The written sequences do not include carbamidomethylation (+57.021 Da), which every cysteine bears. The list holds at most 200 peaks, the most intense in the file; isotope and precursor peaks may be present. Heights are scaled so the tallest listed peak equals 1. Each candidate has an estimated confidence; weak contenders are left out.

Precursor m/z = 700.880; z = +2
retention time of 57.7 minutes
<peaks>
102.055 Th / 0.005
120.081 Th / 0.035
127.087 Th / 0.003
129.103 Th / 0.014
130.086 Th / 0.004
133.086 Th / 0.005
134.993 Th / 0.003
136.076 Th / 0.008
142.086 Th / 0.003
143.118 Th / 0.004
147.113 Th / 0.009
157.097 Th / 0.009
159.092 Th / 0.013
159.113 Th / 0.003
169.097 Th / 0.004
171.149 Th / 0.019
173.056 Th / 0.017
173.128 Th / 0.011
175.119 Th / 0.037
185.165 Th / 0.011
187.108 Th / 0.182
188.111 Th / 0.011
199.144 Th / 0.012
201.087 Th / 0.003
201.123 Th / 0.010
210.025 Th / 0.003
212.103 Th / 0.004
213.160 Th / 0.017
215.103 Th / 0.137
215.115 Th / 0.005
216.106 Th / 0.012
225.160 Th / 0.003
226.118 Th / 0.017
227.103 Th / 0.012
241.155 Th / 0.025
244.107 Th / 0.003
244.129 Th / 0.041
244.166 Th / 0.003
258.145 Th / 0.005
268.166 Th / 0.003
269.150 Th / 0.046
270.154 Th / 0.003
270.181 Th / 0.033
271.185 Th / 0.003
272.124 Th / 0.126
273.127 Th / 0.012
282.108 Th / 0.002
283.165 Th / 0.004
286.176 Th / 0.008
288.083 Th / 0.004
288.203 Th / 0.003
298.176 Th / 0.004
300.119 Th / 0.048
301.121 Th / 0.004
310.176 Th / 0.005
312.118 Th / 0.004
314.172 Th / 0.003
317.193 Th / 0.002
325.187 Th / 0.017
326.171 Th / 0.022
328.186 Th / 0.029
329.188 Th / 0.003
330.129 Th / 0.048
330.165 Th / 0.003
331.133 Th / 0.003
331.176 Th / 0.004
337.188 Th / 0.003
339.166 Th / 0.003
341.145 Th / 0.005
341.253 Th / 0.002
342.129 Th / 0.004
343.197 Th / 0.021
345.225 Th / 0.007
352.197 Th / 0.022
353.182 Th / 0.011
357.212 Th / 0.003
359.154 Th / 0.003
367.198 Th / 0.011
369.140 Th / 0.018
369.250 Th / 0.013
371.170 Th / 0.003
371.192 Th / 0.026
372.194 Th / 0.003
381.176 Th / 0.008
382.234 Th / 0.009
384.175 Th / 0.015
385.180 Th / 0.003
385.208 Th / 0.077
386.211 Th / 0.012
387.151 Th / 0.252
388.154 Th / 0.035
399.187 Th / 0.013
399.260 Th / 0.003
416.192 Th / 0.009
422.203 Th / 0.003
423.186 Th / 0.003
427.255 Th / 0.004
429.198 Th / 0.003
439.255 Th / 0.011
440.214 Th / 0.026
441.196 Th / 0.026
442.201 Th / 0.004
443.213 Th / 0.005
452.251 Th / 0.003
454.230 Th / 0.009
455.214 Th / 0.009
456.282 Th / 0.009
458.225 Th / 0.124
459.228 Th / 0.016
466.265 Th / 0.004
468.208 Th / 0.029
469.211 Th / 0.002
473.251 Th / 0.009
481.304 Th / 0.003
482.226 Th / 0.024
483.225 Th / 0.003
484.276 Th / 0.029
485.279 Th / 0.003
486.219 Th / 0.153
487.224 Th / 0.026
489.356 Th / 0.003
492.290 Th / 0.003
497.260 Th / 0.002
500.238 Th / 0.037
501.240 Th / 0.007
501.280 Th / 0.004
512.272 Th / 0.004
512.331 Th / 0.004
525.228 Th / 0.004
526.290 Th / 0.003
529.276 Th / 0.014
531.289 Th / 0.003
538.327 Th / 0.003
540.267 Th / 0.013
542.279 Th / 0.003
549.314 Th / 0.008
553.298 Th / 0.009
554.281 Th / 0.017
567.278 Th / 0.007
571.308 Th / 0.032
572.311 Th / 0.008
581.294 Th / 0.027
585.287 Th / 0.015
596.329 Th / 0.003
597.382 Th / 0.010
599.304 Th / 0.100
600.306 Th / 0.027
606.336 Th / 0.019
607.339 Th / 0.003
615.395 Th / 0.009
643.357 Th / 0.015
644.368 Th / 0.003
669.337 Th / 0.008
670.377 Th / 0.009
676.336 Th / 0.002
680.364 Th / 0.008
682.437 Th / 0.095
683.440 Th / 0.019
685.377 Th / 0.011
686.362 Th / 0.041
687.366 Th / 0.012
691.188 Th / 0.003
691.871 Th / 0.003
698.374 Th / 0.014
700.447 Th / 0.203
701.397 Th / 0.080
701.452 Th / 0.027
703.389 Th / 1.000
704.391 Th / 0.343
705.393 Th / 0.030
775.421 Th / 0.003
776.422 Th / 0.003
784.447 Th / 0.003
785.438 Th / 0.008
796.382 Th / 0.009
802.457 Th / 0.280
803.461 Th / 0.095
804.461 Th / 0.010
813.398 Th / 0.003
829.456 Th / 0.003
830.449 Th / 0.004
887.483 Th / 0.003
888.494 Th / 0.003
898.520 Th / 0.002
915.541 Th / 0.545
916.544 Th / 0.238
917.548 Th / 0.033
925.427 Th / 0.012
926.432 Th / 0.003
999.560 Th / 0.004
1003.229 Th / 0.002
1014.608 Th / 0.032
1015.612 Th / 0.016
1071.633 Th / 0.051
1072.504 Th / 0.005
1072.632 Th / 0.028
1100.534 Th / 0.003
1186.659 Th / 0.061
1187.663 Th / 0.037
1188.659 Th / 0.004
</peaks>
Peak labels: 120.081 immonium F, 129.103 int. GV-CO, 157.097 int. GV, 173.056 int. DG, 175.119 y1, 185.165 int. VL-CO, 187.108 a2, 188.111 a2 isotope, 212.103 int. PGG, 213.160 int. VL, 215.103 b2, 216.106 b2 isotope, 270.181 int. GVL, 271.185 int. GVL isotope, 272.124 int. VDG, 273.127 int. VDG isotope, 288.203 y2, 312.118 b3-H2O, 330.129 b3, 331.133 b3 isotope, 345.225 y3, 352.197 y7++, 359.154 a4, 369.140 b4-H2O, 369.250 int. GVLV, 371.192 int. VDGV, 372.194 int. VDGV isotope, 385.208 int. DGVL, 386.211 int. DGVL isotope, 387.151 b4, 388.154 b4 isotope, 416.192 int. PGGFG, 458.225 a5, 459.228 a5 isotope, 468.208 b5-H2O, 469.211 b5-H2O isotope, 486.219 b5, 487.224 b5 isotope, 492.290 y4, 529.276 int. PGGFGI, 549.314 y5, 571.308 a6, 572.311 a6 isotope, 581.294 b6-H2O, 599.304 b6, 600.306 b6 isotope, 606.336 y6, 607.339 y6 isotope, 670.377 a7, 680.364 b7-H2O, 686.362 y7-NH3, 687.366 y7-NH3 isotope, 691.871 precursor-H2O++, 698.374 b7, 703.389 y7, 704.391 y7 isotope, 705.393 y7 2nd isotope, 785.438 y8-NH3, 802.457 y8, 803.461 y8 isotope, 804.461 y8 2nd isotope, 898.520 y9-NH3, 915.541 y9, 916.544 y9 isotope, 917.548 y9 2nd isotope, 1014.608 y10, 1015.612 y10 isotope, 1071.633 y11, 1072.632 y11 isotope, 1186.659 y12, 1187.663 y12 isotope, 1188.659 y12 2nd isotope
Interpretation: DVDGVLVPGGFGIR
Reliability: firm
Not ruled out: -
Modified residues: none
Calculated monoisotopic mass: 1399.7460 Da
Explained intensity: 76%
Bonds covered: 12 of 13
Protein: CTP synthase (pyrG, P74208)
Probably co-isolated: VVSMPSWELFETQDAAYK/3 at m/z 701.00, with 147.113 y1, 199.144 b2, 286.176 b3, 310.176 y2, 452.251 y4, 567.278 y5, 796.382 y7, 925.427 y8

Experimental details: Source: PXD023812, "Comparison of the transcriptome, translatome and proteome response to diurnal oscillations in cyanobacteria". Derived from Synechocystis sp. PCC 6803 substr. GT-I. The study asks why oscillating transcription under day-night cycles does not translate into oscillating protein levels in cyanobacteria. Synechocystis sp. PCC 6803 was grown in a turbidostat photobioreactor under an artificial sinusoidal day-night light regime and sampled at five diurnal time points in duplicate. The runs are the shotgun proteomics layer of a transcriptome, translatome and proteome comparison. Sample details: strain: PCC 6803 substrain GT-I; material: cells; medium: BG-11; setting: turbidostat photobioreactor, artificial day-night light regime, 7% CO2. Proteolysis was carried out with trypsin. The measurements used Q Exactive HF as the mass spectrometer and HCD for fragmentation.